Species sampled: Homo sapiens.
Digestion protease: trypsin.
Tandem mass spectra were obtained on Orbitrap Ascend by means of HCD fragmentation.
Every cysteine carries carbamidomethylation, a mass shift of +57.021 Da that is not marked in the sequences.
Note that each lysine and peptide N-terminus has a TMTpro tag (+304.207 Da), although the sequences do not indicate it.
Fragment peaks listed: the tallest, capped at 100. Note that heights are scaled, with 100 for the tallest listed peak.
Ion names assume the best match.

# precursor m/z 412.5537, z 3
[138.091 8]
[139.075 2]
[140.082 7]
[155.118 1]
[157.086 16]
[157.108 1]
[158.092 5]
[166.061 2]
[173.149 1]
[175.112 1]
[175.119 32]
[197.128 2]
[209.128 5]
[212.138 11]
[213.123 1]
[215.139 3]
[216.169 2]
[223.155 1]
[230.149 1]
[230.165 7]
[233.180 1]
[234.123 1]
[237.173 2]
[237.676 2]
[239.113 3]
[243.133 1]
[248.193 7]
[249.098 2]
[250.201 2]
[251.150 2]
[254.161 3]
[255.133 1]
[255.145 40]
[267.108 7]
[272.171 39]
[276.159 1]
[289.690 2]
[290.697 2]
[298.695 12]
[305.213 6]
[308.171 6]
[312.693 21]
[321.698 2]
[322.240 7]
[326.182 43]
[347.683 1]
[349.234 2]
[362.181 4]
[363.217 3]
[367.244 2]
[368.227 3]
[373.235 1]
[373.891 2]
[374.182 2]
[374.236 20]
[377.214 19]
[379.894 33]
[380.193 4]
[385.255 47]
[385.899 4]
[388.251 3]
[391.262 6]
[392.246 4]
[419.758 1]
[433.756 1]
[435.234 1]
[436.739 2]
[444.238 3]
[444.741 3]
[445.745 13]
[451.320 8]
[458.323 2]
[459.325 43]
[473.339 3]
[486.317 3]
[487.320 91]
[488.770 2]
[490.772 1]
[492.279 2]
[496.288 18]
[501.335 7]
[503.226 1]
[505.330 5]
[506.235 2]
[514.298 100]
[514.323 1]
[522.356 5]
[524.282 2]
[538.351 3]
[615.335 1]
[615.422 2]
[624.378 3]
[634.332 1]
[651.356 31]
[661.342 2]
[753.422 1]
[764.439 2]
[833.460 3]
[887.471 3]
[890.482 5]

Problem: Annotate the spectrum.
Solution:
157.11: y1-H2O+
158.09: y1-NH3+
175.12: y1+
215.14: int. EI-CO
223.16: int. IH-CO
239.11: int. HE-CO
243.13: int. EI
249.10: int. HE-H2O
251.15: int. IH
254.16: y2-H2O+
255.15: y2-NH3+
267.11: int. HE
272.17: y2+
305.21: tag ion
312.69: b3-H3PO4++
326.18: y5++
362.18: int. IHE-H2O
367.24: y3-H2O+
368.23: y3-NH3+
377.21: b4-H3PO4++
379.89: prec-H3PO4+++
380.19: int. IHE
385.26: y3+
433.76: b5-H3PO4++
487.32: b2-H3PO4+
496.29: y4-H2O+
514.30: y4+
624.38: b3-H3PO4+
634.33: y5-NH3+
651.36: y5+
753.42: b4-H3PO4+
764.44: y6+

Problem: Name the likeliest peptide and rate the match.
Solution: S(+79.97)IHEIPR
Confidence: 99%

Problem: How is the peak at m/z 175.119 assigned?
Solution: m/z 175.119 is due to y1+, that is, the last residue (R), charge 1+.

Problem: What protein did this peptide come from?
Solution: Nuclear receptor corepressor 1 (NCOR1, O75376), residues 1350 to 1356; it is shared, with other genes numbering 1.